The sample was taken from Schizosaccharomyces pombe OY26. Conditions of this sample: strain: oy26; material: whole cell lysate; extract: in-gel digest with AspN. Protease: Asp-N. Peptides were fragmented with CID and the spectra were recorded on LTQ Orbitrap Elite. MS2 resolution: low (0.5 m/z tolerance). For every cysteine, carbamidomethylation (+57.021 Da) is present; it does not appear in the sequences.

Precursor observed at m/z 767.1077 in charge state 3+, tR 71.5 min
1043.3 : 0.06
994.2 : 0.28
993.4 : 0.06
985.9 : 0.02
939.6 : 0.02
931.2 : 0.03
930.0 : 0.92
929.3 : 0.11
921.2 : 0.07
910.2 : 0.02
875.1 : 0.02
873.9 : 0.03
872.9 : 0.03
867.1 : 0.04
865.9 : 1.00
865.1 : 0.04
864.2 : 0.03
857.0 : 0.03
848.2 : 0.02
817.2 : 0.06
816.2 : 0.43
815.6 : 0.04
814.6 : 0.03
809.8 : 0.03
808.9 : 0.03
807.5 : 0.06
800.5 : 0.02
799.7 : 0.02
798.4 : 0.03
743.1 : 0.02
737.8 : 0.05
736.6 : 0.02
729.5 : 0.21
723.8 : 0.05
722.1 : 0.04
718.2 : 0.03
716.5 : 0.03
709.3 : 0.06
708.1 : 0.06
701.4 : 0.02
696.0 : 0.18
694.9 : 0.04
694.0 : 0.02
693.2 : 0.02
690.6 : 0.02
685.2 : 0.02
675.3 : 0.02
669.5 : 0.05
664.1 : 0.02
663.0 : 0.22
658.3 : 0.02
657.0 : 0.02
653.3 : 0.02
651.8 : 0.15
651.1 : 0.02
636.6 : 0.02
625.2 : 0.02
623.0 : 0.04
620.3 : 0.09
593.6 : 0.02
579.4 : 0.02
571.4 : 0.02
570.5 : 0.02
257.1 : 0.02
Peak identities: 571.4 y5 | 623.0 y12^2 | 651.8 y13^2 | 708.1 y14^2 | 816.2 y16^2 | 865.9 y17^2 | 930.0 y18^2 | 663.0 y19^3 | 696.0 y20^3 | 669.5 b6 | 798.4 b7 | 736.6 b15^2 | 865.1 b17^2 | 939.6 y9-NH3
Match: DVVKKVESLGSNSGATRARIVI
Confidence in the match: 99%
PTMs: none
Monoisotopic mass: 2298.3019 Da
Error: -0.3 ppm
Share of listed intensity explained: 61%
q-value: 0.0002
Protein: Peptidyl-prolyl cis-trans isomerase (ppi1, P18253)
Taxon: Schizosaccharomyces pombe
Neutral mass: 2298.301 Da